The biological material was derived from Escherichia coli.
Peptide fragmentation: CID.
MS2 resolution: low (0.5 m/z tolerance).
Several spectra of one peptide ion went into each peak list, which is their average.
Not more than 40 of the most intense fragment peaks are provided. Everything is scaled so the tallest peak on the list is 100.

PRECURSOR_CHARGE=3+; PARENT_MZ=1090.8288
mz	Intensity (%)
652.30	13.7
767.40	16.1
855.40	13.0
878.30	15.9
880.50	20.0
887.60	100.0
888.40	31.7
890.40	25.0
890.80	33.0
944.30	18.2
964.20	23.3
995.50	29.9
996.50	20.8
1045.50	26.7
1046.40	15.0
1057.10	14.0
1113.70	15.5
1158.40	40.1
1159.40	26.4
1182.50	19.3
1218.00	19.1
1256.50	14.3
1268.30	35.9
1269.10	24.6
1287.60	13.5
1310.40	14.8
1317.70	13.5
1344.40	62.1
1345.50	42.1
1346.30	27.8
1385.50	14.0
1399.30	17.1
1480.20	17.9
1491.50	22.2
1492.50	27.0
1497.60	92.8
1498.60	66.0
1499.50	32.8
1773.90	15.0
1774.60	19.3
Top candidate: IAEC(+57.02)YVTAHPNAGLPNAFGEYDLDADTM(+15.99)AK [0.99]
PTMs: carbamidomethylation on C4 and oxidation on M28 | Explained intensity: 76% | Backbone bonds with an ion: 18 of 29 | Source protein: Methionine synthase (metH, P13009) | Residues: 264-293 | Order not fixed by the main ion series: I1-C4, P10-N11, A12-G13, P15-N16, A25-K30
Explained peaks: {"y6": 652.30, "y7": 767.40, "y8": 880.50, "y9": 995.50, "y10": 1158.40, "y11": 1287.60, "y12": 1344.40, "y13": 1491.50, "y16": 1773.90, "y16^2+": 887.60, "y17^2+": 944.30, "y21^2+": 1113.70, "y22^2+": 1182.50, "y23^2+": 1218.00, "y24^2+": 1268.30, "y25^2+": 1317.70, "y26^2+": 1399.30, "b9": 1045.50, "b11": 1256.50, "b14": 1497.60, "b16^2+": 855.40, "b17^2+": 890.80, "b18^2+": 964.20, "b20^2+": 1057.10, "y16-H2O^2+": 878.30, "b24^2+ or b12-NH3": 1310.40, "y9 iso1": 996.50, "b9 iso1": 1046.40, "y10 iso1": 1159.40, "b14 iso1": 1498.60}